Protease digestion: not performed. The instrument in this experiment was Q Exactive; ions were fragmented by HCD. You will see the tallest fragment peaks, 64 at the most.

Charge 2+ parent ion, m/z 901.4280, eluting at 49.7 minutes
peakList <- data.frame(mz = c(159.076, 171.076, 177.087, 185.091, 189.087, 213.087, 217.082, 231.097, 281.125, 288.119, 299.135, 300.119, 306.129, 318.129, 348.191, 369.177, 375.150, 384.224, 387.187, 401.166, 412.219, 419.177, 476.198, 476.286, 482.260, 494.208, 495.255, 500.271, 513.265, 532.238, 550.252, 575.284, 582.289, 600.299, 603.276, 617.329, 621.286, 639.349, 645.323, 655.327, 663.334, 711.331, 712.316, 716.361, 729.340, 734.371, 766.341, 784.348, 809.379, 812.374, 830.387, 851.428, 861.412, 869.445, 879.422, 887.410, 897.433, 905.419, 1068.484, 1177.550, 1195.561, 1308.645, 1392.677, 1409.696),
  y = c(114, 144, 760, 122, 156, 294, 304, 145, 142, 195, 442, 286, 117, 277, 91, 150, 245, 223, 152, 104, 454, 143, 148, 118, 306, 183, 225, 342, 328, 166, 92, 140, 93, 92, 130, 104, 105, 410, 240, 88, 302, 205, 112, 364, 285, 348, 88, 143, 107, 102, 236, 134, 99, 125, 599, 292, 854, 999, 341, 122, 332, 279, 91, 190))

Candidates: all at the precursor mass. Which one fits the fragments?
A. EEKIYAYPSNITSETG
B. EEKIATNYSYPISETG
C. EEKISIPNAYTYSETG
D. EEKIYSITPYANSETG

A, EEKIYAYPSNITSETG. Matched b and y ions: 13 for A, 5 for B, 5 for C and 6 for D.

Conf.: 0.99
Marked peaks:
| m/z | ion |
|---|---|
| 177.087 | y2 |
| 306.129 | y3 |
| 494.208 | y5 |
| 905.419 | y9 |
| 1068.484 | y10 |
| 387.187 | b3 |
| 500.271 | b4 |
| 663.334 | b5 |
| 734.371 | b6 |
| 897.433 | b7 |
| 1195.561 | b10 |
| 1308.645 | b11 |
| 1409.696 | b12 |
| 159.076 | y2-H2O |
| 288.119 | y3-H2O |
| 375.150 | y4-H2O |
| 476.198 | y5-H2O |
| 887.410 | y9-H2O |
| 369.177 | b3-H2O |
| 482.260 | b4-H2O |
| 645.323 | b5-H2O |
| 716.361 | b6-H2O |
| 879.422 | b7-H2O |
| 1177.550 | b10-H2O |
| 1392.677 | b12-NH3 |
| 231.097 | a2 |
| 869.445 | a7 |
| 171.076 | int TS-H2O |
| 185.091 | int PS |
| 189.087 | int TS |
| 217.082 | int SE |
| 281.125 | int PSN-H2O |
| 299.135 | int PSN |
| 300.119 | int TSE-H2O |
| 318.129 | int TSE |
| 348.191 | int IYA |
| 412.219 | int PSNI |
| 419.177 | int TSET |
| 476.286 | int KIYA |
| 513.265 | int PSNIT |
| 600.299 | int PSNITS |